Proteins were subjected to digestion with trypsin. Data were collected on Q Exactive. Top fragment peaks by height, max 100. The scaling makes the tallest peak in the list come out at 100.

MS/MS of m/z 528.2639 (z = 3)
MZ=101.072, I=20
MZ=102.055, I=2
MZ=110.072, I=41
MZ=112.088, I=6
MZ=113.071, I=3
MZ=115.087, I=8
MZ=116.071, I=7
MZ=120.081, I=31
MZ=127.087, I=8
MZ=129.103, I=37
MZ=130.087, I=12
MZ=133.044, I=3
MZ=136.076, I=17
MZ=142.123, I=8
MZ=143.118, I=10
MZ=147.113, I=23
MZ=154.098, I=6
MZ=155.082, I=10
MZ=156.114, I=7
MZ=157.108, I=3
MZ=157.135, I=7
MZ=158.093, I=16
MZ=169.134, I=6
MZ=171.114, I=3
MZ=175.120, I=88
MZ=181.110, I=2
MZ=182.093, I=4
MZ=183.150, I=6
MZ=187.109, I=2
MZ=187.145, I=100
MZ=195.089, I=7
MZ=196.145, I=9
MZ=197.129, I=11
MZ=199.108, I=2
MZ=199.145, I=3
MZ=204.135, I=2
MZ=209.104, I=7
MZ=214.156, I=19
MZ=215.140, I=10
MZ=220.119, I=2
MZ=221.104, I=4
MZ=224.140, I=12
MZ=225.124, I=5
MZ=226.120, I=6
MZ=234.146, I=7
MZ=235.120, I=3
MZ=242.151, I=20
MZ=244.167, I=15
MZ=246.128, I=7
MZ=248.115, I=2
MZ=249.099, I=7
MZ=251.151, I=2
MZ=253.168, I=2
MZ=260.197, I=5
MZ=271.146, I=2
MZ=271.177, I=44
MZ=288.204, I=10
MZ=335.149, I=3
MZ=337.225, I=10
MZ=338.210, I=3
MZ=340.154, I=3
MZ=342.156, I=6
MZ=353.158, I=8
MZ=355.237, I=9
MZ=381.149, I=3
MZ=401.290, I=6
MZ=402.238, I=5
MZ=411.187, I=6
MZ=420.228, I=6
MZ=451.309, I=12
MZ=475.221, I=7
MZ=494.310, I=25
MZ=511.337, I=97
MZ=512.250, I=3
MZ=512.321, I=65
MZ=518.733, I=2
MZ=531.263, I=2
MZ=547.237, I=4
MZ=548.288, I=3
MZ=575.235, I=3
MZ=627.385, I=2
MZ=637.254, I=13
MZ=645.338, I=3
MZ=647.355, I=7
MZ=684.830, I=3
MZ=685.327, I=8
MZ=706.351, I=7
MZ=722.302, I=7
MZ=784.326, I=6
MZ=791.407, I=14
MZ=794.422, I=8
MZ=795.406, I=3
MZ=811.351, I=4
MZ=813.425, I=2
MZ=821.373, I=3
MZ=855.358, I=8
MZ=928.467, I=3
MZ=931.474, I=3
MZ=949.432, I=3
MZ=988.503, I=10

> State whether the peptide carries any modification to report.
Yes, it bears carbamidomethylation on C12.

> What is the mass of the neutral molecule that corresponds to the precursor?
M = (m/z − 1.00728) × 3 = 1581.770 Da.

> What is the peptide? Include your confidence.
TIGDAHGHFVQC[+57.0215]IK
P(correct): 99%

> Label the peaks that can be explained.
187.145,a2
110.072,imm(H)
129.103,y1-H2O
120.081,imm(F)
147.113,y1
101.072,imm(Q)
244.167,a3
130.087,y1-NH3
197.129,b2-H2O
215.140,b2
988.503,y8
794.422,y6
647.355,y5
420.228,y3
342.156,int. GHF
260.197,y2
931.474,y7
381.149,int. GDAH
133.044,imm(C(cam))
684.830,y12²⁺
548.288,y4
531.263,y4-NH3

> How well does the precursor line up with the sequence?
The error is -1.5 ppm relative to the theoretical m/z of 528.2647.